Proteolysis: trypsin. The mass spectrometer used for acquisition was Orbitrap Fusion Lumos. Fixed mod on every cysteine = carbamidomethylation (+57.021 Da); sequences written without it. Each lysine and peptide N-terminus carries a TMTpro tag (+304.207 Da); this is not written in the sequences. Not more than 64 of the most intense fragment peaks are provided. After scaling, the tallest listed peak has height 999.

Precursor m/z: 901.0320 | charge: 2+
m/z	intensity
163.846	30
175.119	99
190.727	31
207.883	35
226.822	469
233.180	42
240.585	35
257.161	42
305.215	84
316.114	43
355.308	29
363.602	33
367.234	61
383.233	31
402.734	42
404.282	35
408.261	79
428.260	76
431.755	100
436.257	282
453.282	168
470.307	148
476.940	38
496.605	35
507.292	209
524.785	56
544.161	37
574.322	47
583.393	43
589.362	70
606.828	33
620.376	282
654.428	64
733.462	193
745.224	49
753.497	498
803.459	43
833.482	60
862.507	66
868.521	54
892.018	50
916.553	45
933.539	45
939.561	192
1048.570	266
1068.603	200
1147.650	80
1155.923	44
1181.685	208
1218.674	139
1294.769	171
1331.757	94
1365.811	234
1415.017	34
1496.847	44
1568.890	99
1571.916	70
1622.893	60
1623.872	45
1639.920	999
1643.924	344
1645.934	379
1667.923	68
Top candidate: MALLEADVALPVVR
Estimated confidence: 99%
Elemental formula: C75[13C]7H142N18[15N]2O22S | Calculated mass: 1800.0504 Da | Error: -0.5 ppm | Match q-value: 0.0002 | Precursor neutral mass: 1800.049 Da | Order not fixed by the main ion series: P11-V13
Annotated peaks:
175.119	y1
470.307	y4
583.393	y5
654.428	y6
753.497	y7
868.521	y8
939.561	y9
1068.603	y10
1181.685	y11
1294.769	y12
1365.811	y13
436.257	b1
507.292	b2
620.376	b3
733.462	b4
862.507	b5
933.539	b6
1048.570	b7
1218.674	b9
1331.757	b10
257.161	y2-NH3
453.282	y4-NH3
408.261	a1
892.018	prec-H2O++
316.114	int(EAD)
305.215	cleaved tag